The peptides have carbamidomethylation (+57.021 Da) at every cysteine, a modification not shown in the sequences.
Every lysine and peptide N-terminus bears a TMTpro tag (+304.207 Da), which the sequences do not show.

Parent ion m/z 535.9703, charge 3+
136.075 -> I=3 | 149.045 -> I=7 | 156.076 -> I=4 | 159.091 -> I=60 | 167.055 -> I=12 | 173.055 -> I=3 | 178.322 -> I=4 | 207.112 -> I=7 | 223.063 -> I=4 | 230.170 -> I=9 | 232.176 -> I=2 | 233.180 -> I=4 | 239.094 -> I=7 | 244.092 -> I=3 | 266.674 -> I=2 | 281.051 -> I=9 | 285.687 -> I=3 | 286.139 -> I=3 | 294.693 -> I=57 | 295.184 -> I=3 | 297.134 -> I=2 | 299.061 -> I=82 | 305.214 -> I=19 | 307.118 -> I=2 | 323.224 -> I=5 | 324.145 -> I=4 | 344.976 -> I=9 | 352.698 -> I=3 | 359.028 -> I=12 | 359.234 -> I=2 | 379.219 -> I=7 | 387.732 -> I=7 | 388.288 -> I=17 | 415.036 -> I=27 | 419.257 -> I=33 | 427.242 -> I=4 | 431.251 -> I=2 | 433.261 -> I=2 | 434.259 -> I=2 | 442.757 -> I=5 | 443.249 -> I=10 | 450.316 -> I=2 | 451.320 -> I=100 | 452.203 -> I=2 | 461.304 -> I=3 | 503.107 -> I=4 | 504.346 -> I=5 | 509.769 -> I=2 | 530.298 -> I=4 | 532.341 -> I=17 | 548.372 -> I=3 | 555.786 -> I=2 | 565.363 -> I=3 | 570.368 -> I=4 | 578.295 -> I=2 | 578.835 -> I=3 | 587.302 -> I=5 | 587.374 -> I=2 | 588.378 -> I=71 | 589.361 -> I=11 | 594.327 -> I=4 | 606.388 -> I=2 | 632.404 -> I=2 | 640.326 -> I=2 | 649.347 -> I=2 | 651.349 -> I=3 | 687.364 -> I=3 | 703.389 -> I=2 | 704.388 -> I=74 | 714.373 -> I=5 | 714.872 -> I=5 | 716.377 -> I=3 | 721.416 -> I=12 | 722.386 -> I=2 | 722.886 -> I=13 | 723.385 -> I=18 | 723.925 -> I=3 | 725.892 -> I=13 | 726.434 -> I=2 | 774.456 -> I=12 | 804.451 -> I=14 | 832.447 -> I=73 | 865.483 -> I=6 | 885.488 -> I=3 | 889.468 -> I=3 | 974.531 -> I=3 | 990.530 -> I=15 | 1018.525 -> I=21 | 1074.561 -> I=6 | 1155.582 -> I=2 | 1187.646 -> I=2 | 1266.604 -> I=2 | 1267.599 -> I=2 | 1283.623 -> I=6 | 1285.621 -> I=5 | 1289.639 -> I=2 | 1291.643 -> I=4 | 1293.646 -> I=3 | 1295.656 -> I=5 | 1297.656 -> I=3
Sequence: NLGDQWHK, high
Modified residues: only the fixed ones | Elemental formula: C60[13C]14H114N16[15N]4O19 | Monoisotopic mass: 1604.8920 Da | Error: -1.8 ppm | Explained intensity: 61% | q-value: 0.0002 | Protein match: Ribose-5-phosphate isomerase (RPIA, P49247)
Fragment matches:
159.091  immonium W
173.055  internal-GD
244.092  internal-DQ
286.139  internal-LGD
294.693  y2²⁺
305.214  intact tag
324.145  internal-WH
379.219  y3-NH3²⁺
387.732  y3²⁺
419.257  b1
443.249  y4-NH3²⁺
451.320  y1
452.203  internal-QWH
504.346  a2
530.298  precursor-NH3³⁺
532.341  b2
570.368  y2-H2O
578.295  b7²⁺
588.378  y2
589.361  b3
594.327  y7²⁺
687.364  b4-NH3
704.388  b4
774.456  y3
804.451  a5
832.447  b5
885.488  y4-NH3
990.530  a6
1018.525  b6
1074.561  y6
1155.582  b7
1187.646  y7

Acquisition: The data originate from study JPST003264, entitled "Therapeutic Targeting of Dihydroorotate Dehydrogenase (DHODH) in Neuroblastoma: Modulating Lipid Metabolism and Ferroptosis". Sampled organism(s): Homo sapiens. Sample conditions: strain: SK-N-BE(2)C; material: cells; medium: DMEM with 10% fetal bovine serum; mixed conditions: Regorafenib vs DMSO vehicle, DHODH shRNA knockdown vs LacZ control; fraction: fraction 7. The protease used was trypsin. Instrument: Orbitrap Fusion Lumos; fragmentation: HCD.